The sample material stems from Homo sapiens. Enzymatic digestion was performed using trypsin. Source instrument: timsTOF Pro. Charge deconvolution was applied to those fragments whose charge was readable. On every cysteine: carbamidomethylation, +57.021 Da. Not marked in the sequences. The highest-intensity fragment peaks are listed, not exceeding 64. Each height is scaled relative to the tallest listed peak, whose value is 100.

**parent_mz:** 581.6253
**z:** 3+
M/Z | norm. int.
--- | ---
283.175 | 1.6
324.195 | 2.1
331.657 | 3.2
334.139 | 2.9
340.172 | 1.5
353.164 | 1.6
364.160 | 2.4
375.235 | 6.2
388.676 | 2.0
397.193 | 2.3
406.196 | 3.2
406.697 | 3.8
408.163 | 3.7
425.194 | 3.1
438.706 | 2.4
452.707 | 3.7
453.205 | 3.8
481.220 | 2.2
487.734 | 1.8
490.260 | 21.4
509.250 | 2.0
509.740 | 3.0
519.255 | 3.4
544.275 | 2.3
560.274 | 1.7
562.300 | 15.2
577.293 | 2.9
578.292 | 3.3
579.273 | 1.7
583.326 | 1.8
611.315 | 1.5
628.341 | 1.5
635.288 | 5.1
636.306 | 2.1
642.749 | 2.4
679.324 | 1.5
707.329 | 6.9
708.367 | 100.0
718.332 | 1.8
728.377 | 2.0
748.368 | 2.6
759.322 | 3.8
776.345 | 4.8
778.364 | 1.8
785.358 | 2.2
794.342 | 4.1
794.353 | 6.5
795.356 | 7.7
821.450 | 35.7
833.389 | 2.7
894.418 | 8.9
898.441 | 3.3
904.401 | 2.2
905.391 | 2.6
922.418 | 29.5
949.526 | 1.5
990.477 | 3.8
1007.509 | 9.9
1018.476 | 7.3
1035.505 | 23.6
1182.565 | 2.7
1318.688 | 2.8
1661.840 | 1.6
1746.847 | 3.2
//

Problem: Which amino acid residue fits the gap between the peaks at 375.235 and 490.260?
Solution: The peaks are 115.025 apart, matching aspartate (D) with residue mass 115.027.

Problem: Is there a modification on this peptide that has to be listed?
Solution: Negative.

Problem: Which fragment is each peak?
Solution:
375.235: y3 +LSR
490.260: y4 +D
708.367: y6 +FA
821.450: y7 +L
949.526: y8 +Q
611.315: y11++ +GQS
1318.688: y12 +P
728.377: y13++ +H
425.194: b3 +WTH
579.273: b5 +PG
707.329: b6 +Q
794.353: b7 +S
922.418: b8 +Q
1035.505: b9 +L
1182.565: b10 +F
544.275: y5-NH3
776.345: b7-H2O
388.676: b7-H2O++
904.401: b8-H2O
905.391: b8-NH3
452.707: b8-H2O++
453.205: b8-NH3++
1018.476: b9-NH3
509.250: b9-H2O++
509.740: b9-NH3++
397.193: a3
894.418: a8
1007.509: a9
334.139: internal-FAD

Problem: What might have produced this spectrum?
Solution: WTHPGQSQLFADLSR
Confidence: high, 99%
Alternatives: -

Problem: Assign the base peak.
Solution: The identity of the m/z 708.367 peak is y6: the last 6 residues (FADLSR), charge 1+.

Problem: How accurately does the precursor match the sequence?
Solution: Since the calculated m/z is 581.6251, the error works out to +0.3 ppm.

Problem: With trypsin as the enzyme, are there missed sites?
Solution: None.